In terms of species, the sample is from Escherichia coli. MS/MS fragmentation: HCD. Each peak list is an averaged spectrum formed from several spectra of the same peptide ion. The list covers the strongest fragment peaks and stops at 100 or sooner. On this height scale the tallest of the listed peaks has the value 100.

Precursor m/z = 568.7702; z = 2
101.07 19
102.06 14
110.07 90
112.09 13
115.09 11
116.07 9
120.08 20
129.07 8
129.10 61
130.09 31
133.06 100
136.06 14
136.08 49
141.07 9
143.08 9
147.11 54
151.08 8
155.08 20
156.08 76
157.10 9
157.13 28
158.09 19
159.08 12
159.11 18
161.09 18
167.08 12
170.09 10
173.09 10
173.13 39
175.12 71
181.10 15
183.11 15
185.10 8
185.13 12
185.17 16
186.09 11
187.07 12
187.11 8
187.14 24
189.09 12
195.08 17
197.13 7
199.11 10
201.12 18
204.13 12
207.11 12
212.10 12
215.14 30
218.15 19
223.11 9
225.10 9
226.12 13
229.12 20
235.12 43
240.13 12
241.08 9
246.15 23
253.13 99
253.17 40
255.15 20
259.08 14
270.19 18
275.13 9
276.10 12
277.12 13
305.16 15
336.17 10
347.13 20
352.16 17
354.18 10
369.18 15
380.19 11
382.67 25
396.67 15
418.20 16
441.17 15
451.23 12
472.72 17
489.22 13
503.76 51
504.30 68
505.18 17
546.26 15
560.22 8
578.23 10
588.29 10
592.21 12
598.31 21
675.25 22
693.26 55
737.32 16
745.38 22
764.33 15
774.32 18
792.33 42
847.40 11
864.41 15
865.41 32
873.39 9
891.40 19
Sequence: TSN[Deamidated]HHDVVLN
ID confidence: firm
Could also be: none
Calculated mass: 1135.5258 Da
Intensity explained: 26%
Bonds covered: 7 of 9
Source protein: Peroxiredoxin Bcp (bcp, P0AE52)
Protein positions: 141-150
Peak labels: 110.07 -> Imm-H, 133.06 -> y1, 161.09 -> a2, 189.09 -> b2, 229.12 -> y2-NH3, 246.15 -> y2, 347.13 -> b6^2, 352.16 -> int(HDV), 396.67 -> b7^2, 441.17 -> b4, 451.23 -> int(HDVV), 489.22 -> int(HHDV), 505.18 -> int(N[Deamidated]HHD), 560.22 -> b5-H2O, 578.23 -> b5, 675.25 -> b6-H2O, 693.26 -> b6, 764.33 -> a7, 774.32 -> b7-H2O, 792.33 -> b7, 873.39 -> b8-H2O, 891.40 -> b8